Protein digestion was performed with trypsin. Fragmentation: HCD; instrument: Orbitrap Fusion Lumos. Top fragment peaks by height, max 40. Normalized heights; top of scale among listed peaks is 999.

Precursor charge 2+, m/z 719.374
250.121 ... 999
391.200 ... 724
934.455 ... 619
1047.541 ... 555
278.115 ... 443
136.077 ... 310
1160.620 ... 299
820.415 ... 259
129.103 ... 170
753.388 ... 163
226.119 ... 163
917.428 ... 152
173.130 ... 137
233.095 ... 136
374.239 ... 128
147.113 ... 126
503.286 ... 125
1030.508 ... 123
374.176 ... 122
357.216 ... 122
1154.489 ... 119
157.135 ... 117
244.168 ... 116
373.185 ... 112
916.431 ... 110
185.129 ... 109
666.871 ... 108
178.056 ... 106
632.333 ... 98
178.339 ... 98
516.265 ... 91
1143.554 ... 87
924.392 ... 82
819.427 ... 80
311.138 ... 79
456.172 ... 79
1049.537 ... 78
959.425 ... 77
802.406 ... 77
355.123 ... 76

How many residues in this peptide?
The peptide has 12 residues.

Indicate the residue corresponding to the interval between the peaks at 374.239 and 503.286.
The peaks are 129.047 apart, matching glutamate (E) with residue mass 129.043.

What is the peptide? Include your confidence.
NYLLNTSEEQVK (99%)

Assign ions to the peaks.
250.121	a2
391.200	b3
934.455	y8
1047.541	y9
278.115	b2
136.077	Imm-Y
1160.620	y10
820.415	y7
129.103	y1-H2O
374.239	y3
147.113	y1
503.286	y4
1030.508	y9-NH3
374.176	b3-NH3
357.216	y3-NH3
373.185	b3-H2O
916.431	y8-H2O
632.333	y5
802.406	y7-H2O

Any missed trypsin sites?
It has none.

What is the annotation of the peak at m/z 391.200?
That peak, m/z 391.200, is b3: the first 3 residues (NYL), charge 1+.

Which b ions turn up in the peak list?
b2 and b3.

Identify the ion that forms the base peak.
For m/z 250.121, the assignment is a2: the first 2 residues (NY), charge 1+, minus CO.